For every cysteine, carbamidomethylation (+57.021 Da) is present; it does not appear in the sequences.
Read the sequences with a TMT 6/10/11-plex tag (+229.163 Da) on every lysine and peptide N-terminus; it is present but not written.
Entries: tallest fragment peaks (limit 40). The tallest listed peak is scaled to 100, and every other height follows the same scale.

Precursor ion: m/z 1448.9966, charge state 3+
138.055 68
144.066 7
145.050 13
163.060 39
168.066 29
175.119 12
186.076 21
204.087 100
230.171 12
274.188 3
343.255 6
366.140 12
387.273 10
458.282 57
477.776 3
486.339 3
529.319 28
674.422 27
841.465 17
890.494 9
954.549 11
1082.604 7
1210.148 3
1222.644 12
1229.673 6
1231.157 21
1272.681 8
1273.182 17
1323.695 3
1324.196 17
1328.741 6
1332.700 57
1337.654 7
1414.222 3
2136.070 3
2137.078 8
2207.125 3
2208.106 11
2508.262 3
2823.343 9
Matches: {"LDAPTNLQFVNETDSTVLVR with an N-glycan of about 1882 Da, composition not settled, taking the precursor as the M+2 isotope peak": 0.90}
Peak labels:
| m/z | ion |
|---|---|
| 138.055 | HexNAc fragment oxonium |
| 144.066 | HexNAc fragment oxonium |
| 168.066 | HexNAc-2H2O oxonium |
| 175.119 | y1 |
| 186.076 | HexNAc-H2O oxonium |
| 204.087 | HexNAc oxonium |
| 230.171 | tag ion |
| 274.188 | y2 |
| 343.255 | b1 |
| 366.140 | HexHexNAc oxonium |
| 387.273 | y3 |
| 458.282 | b2 |
| 486.339 | y4 |
| 529.319 | b3 |
| 674.422 | y6 |
| 841.465 | b6 |
| 890.494 | y8 |
| 954.549 | b7 |
| 1082.604 | b8 |
| 1229.673 | b9 |
| 1231.157 | Y0++ |
| 1328.741 | b10 |
| 1332.700 | Y1++ |

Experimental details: Sample from Homo sapiens. The sample: material: lung tissue; clinical group: never-smoker lung adenocarcinoma without EGFR or ALK alteration; extract: tryptic peptides, high-pH reversed-phase fraction, global proteome; fraction: 8. Proteolysis was carried out with trypsin. Setup: Q Exactive, HCD.